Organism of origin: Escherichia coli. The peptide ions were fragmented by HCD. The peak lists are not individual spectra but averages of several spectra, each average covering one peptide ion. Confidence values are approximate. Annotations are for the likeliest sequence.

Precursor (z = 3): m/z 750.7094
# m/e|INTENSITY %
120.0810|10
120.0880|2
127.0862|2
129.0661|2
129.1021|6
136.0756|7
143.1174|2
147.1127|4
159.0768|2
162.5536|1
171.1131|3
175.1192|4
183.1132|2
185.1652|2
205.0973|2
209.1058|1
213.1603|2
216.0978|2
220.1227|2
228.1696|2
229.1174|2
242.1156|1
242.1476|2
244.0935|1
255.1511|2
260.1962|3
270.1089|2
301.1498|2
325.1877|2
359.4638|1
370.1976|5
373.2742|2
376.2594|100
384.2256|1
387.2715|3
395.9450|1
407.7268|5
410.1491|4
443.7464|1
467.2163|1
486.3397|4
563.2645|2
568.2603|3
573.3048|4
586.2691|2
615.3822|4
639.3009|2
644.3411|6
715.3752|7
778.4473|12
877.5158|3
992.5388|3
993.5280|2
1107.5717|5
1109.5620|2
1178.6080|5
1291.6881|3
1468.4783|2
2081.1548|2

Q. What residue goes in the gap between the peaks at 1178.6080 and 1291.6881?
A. They sit 113.0801 apart, and that matches leucine or isoleucine (L/I) (residue mass 113.0841).

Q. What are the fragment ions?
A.
  175.12 y1 +R
  387.27 y3 +VL
  486.34 y4 +V
  615.38 y5 +E
  778.45 y6 +Y
  877.52 y7 +V
  992.54 y8 +D
  1107.57 y9 +D
  1178.61 y10 +A
  1291.69 y11 +L
  370.20 b3 +[Formyl]-LDL
  586.27 b5 +DT
  467.22 b4-H2O
  568.26 b5-H2O
  639.30 b6-H2O
  229.12 a2
  136.08 Imm-Y
  993.53 y8 isotope

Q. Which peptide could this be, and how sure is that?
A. [Formyl]-LDLDTASSQLADDVYEVVLR [95%]

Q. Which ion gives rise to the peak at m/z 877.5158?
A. m/z 877.5158 corresponds to y7, i.e. the last 7 residues (VYEVVLR), charge 1+.

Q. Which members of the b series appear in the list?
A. b3 and b5.

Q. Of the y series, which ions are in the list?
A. y1, y3, y4, y5, y6, y7, y8, y9, y10 and y11.